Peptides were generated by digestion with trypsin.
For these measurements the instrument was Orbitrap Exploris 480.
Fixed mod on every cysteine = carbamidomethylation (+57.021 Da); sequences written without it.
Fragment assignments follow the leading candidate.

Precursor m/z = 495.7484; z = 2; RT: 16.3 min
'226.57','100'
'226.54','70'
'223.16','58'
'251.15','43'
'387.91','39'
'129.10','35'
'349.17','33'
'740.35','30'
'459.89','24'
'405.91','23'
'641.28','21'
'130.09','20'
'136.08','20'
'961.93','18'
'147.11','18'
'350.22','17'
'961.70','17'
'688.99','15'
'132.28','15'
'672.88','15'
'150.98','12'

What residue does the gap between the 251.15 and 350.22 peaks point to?
Here the gap is 99.07, a match for valine (V) with its residue mass of 99.07.

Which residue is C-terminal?
Lysine (K).

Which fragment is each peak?
y1: 147.11
y3: 349.17
y5: 641.28
y6: 740.35
b2: 251.15
b3: 350.22
y1-H2O: 129.10
y1-NH3: 130.09
a2: 223.16
Imm-Y: 136.08

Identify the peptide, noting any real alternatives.
- HLVYESDK - near certain

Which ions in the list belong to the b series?
b2 and b3.